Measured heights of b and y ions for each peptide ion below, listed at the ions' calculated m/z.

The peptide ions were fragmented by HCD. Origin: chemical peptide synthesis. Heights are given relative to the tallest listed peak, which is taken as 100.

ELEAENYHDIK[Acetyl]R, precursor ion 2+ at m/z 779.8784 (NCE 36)
175.119 43 y1
243.134 49 b2
345.224 28 y2
372.177 21 b3
437.233 10 y6²⁺
443.214 7 b4
458.309 83 y3
494.254 11 y7²⁺
558.775 6 y8²⁺
572.256 1 b5
573.336 81 y4
594.294 20 y9²⁺
658.815 8 y10²⁺
686.299 1 b6
710.394 100 y5
715.357 6 y11²⁺
849.362 1 b7
873.458 59 y6
987.501 74 y7
1101.448 3 b9
1116.543 51 y8
1187.580 59 y9
1316.623 35 y10

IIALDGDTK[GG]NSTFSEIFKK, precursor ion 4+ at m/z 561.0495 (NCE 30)
147.113 8 y1
227.175 35 b2
275.208 8 y2
298.213 9 b3
376.221 2 y6²⁺
422.276 12 y3
449.755 7 y7²⁺
500.279 2 y8²⁺
515.275 4 y12³⁺
535.360 8 y4
543.795 6 y9²⁺
600.817 8 y10²⁺
610.967 6 y15³⁺
648.662 11 y16³⁺
664.403 7 y5
672.344 18 b12²⁺
721.886 10 y11²⁺
751.435 24 y6
772.409 21 y12²⁺
829.923 8 y13²⁺
858.434 34 y14²⁺
898.503 19 y7
915.947 100 y15²⁺
972.489 24 y16²⁺
999.551 8 y8
1008.008 9 y17²⁺
1086.583 6 y9
1200.626 8 y10

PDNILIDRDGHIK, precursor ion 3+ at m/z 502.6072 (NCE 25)
147.113 14 y1
213.087 18 b2
260.197 8 y2
327.130 12 b3
363.206 8 y6²⁺
420.720 2 y7²⁺
440.214 8 b4
454.277 6 y4
477.262 8 y8²⁺
526.772 6 b9²⁺
533.804 31 y9²⁺
553.298 2 b5
590.346 16 y10²⁺
623.812 37 b11²⁺
647.367 69 y11²⁺
680.354 14 b12²⁺
704.881 100 y12²⁺
840.432 4 y7

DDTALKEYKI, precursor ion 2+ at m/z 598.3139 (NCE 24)
132.102 18 y1
231.061 31 b2
260.197 31 y2
332.109 33 b3
403.146 37 b4
423.260 53 y3
432.763 7 y7²⁺
483.287 100 y8²⁺
516.230 32 b5
532.767 41 b9²⁺
540.800 40 y9²⁺
552.303 15 y4
644.325 6 b6
680.398 38 y5
773.368 59 b7
793.482 29 y6
864.519 25 y7
936.431 76 b8
965.567 11 y8
1064.526 18 b9

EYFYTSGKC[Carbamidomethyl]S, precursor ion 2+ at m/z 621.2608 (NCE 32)
106.050 5 y1
266.081 40 y2
293.113 91 b2
394.175 41 y3
440.182 17 b3
451.197 36 y4
538.229 68 y5
603.245 5 b4
639.277 100 y6
802.340 58 y7
949.408 37 y8
1112.472 2 y9

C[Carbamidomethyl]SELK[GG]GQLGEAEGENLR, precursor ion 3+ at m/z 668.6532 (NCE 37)
175.119 35 y1
248.070 16 b2
288.203 8 y2
377.113 39 b3
402.246 13 y3
490.197 21 b4
588.310 86 y5
717.353 53 y6
788.390 66 y7
917.415 25 b7
974.454 100 y9
1087.538 33 y10
1272.618 19 y12

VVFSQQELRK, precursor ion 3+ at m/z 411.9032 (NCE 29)
147.113 12 y1
199.144 21 b2
303.214 7 y2
337.203 1 y5²⁺
401.233 11 y6²⁺
416.298 13 y3
444.749 51 y7²⁺
518.283 100 y8²⁺
545.341 18 y4
567.817 24 y9²⁺
673.399 34 y5
801.458 18 y6
888.490 34 y7
1035.558 4 y8